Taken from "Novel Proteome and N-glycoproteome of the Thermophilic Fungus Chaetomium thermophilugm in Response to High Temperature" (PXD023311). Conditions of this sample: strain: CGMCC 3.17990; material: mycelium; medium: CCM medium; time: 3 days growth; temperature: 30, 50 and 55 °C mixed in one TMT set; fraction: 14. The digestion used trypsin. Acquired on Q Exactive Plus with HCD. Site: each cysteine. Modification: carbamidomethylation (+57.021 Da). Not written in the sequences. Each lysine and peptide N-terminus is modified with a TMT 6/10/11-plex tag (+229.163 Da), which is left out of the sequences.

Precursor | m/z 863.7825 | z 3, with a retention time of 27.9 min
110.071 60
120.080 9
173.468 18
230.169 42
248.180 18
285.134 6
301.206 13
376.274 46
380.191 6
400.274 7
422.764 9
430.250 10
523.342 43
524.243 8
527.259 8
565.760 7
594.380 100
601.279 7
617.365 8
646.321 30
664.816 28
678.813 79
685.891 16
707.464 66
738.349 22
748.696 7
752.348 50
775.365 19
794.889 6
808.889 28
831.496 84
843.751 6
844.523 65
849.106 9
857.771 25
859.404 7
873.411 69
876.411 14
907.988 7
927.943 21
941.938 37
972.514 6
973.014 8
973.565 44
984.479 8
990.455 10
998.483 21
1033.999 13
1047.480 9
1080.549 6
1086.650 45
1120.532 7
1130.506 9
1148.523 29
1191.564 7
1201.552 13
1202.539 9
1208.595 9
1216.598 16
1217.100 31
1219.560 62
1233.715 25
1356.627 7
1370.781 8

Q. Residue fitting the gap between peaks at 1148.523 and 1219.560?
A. The residue mass of alanine (A) is 71.037, which matches the gap of 71.037.

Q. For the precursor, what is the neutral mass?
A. 2588.326 Da, found by subtracting 1.00728 from the m/z and multiplying the difference by 3.

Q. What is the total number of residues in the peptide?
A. Its length is 19 residues.

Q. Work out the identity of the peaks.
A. 110.071 -> immonium H, 120.080 -> immonium F, 230.169 -> whole tag, 285.134 -> internal HF, 301.206 -> b1, 376.274 -> y1, 380.191 -> internal LEH, 422.764 -> y5++, 430.250 -> b2, 523.342 -> y2, 527.259 -> internal HFLE, 594.380 -> y3, 617.365 -> y8++, 646.321 -> b4, 678.813 -> b11++, 685.891 -> y9++, 707.464 -> y4, 752.348 -> b12++, 775.365 -> b5, 808.889 -> b13++, 844.523 -> y5, 857.771 -> prec-H2O+++, 873.411 -> b14++, 876.411 -> b6, 907.988 -> y14++, 941.938 -> b15++, 972.514 -> y15++, 973.014 -> y15++ isotope, 973.565 -> y6, 990.455 -> b7, 998.483 -> b16++, 1033.999 -> b17++, 1047.480 -> b8, 1080.549 -> y17++, 1086.650 -> y7, 1120.532 -> a9, 1130.506 -> b9-H2O, 1148.523 -> b9, 1191.564 -> a10, 1201.552 -> b10-H2O, 1202.539 -> b10-NH3, 1219.560 -> b10, 1233.715 -> y8, 1356.627 -> b11, 1370.781 -> y9

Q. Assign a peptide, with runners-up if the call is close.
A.
1. AETDETNGTAHFLEHLAFK, probability 0.99

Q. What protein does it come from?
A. mitochondrial processing peptidase (CTHT_0055060, G0SBW8, Chaetomium thermophilum), residues 112 to 130.

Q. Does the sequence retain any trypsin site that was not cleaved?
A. None present.

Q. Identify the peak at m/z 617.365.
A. It is y8++ at m/z 617.365: the last 8 residues (FLEHLAFK), charge 2+.